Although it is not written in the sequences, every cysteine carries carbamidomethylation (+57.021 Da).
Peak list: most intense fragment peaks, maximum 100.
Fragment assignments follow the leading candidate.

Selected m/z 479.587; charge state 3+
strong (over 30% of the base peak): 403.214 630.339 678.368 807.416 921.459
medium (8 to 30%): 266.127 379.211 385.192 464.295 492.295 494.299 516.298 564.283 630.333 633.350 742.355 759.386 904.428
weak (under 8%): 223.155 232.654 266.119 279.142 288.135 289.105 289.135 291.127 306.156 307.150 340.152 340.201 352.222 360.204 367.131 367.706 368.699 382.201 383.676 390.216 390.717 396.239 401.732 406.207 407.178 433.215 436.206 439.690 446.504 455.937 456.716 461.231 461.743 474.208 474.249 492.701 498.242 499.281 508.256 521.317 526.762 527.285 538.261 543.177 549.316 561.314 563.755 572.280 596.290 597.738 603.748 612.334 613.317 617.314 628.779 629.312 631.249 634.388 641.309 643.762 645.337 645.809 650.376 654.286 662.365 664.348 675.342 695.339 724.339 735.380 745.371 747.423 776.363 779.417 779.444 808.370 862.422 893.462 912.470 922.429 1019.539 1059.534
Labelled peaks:
- y2 +MR, 306.156
- y3 +P, 403.214
- y4 +L, 516.298
- y5 +N, 630.339
- y6 +E, 759.386
- b3 +AGH, 266.127
- b4 +I, 379.211
- b5 +L, 492.295
- b6 +W, 678.368
- b7 +E, 807.416
- b8 +N, 921.459
- b8++, 461.231
- y2-NH3, 289.135
- y5-NH3, 613.317
- y6-NH3, 742.355
- b8-NH3, 904.428
- a6, 650.376
- a7, 779.417
- a8, 893.462
Peptide: AGHILWENLPMR
Estimated confidence: near certain
Modified residues: none; Molecular formula: C65H101N19O16S; Explained intensity: 59%; Precursor neutral mass: 1435.739 Da; Residues the ladder does not order: A1-H3, M11-R12

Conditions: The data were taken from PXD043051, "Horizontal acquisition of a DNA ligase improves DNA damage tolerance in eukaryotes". The sample analysed here came from Adineta vaga. Proteins were cut into peptides with trypsin. Instrument | timsTOF Pro.